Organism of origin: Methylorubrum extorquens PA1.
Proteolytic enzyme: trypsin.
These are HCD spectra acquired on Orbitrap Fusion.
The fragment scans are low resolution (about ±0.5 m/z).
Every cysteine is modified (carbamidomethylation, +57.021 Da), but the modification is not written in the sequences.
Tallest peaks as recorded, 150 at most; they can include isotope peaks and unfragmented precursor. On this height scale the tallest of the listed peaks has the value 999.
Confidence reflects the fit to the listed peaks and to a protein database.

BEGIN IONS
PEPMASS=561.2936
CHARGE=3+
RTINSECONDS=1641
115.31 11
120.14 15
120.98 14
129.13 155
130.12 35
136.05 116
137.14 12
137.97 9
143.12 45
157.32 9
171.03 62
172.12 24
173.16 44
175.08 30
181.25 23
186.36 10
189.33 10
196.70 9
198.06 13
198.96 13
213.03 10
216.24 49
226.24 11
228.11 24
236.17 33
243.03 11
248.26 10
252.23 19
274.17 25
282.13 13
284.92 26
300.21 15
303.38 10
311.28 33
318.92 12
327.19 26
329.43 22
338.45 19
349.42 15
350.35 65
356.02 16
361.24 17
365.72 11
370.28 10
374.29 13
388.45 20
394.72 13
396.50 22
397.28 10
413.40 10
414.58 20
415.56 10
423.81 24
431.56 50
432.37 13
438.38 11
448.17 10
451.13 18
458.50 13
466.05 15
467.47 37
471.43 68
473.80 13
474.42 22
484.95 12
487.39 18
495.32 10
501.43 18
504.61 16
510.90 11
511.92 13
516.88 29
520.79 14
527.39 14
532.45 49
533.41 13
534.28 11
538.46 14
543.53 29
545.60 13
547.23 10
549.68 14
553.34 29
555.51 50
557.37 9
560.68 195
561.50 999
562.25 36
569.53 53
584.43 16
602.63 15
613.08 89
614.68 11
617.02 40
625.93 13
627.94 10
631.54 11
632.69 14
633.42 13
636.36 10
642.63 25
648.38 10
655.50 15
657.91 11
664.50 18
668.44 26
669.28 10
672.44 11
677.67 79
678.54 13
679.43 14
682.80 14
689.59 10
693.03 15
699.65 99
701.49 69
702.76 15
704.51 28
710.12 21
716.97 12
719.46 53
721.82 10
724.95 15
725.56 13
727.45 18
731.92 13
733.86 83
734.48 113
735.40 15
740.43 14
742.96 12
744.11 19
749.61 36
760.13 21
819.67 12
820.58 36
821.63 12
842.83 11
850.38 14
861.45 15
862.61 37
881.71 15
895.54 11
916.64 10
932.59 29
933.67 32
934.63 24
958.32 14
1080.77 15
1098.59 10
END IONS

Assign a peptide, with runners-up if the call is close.
SKLESGFAYGGNPAKR
Conf.: 99%
Not ruled out: none

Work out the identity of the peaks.
120.14 F immonium | 136.05 Y immonium | 157.32 y1-H2O | 216.24 b2 | 303.38 y2 | 329.43 b3 | 350.35 y7²⁺ | 374.29 y3 | 467.47 y9²⁺ | 471.43 y4 | 520.79 b10²⁺ | 527.39 b5-H2O | 549.68 b11²⁺ | 555.51 precursor-H2O³⁺ | 569.53 y11²⁺ | 584.43 b6-H2O | 613.08 y12²⁺ | 642.63 y6 | 677.67 y13²⁺ | 699.65 y7 | 733.86 y14²⁺ | 749.61 b7 | 820.58 b8 | 821.63 b8 isotope | 862.61 y8 | 916.64 y9-NH3 | 933.67 y9 | 934.63 y9 isotope | 1080.77 y10